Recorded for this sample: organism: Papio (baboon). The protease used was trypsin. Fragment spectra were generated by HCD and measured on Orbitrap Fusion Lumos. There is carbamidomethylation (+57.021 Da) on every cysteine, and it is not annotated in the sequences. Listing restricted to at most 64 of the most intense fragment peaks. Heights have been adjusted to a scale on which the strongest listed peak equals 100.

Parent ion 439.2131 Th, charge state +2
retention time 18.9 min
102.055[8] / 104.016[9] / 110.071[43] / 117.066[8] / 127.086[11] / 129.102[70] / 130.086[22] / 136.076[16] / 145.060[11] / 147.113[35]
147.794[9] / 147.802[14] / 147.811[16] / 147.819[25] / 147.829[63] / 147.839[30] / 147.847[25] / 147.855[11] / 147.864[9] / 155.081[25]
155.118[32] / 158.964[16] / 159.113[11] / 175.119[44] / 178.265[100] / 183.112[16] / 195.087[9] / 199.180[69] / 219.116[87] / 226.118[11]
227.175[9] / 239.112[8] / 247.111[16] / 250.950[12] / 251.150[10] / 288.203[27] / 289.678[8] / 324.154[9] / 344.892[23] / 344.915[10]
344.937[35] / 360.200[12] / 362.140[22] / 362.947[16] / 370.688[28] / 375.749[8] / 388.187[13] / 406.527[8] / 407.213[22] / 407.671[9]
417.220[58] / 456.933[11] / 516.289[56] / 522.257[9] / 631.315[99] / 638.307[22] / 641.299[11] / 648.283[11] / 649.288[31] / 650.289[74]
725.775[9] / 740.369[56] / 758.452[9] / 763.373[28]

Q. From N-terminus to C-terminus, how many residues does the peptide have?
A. 8 amino acid residues.

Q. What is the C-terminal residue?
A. The residue is arginine (R).

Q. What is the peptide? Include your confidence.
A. M(ox)VDVGGQR [99%]

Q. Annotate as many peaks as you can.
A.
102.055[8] ? / 104.016[9] ? / 110.071[43] ? / 117.066[8] ? / 127.086[11] ? / 129.102[70] ? / 130.086[22] ? / 136.076[16] ? / 145.060[11] ? / 147.113[35] ?
147.794[9] ? / 147.802[14] ? / 147.811[16] ? / 147.819[25] ? / 147.829[63] ? / 147.839[30] ? / 147.847[25] ? / 147.855[11] ? / 147.864[9] ? / 155.081[25] ?
155.118[32] ? / 158.964[16] ? / 159.113[11] ? / 175.119[44] y1 / 178.265[100] ? / 183.112[16] b2-CH4SO / 195.087[9] ? / 199.180[69] ? / 219.116[87] a2 / 226.118[11] ?
227.175[9] ? / 239.112[8] ? / 247.111[16] b2 / 250.950[12] ? / 251.150[10] ? / 288.203[27] ? / 289.678[8] ? / 324.154[9] ? / 344.892[23] ? / 344.915[10] ?
344.937[35] ? / 360.200[12] y3 / 362.140[22] b3 / 362.947[16] ? / 370.688[28] ? / 375.749[8] ? / 388.187[13] ? / 406.527[8] ? / 407.213[22] precursor-CH4SO^2 / 407.671[9] ?
417.220[58] y4 / 456.933[11] ? / 516.289[56] y5 / 522.257[9] ? / 631.315[99] y6 / 638.307[22] ? / 641.299[11] ? / 648.283[11] ? / 649.288[31] ? / 650.289[74] ?
725.775[9] ? / 740.369[56] ? / 758.452[9] ? / 763.373[28] ?

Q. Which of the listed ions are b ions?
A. b2 and b3.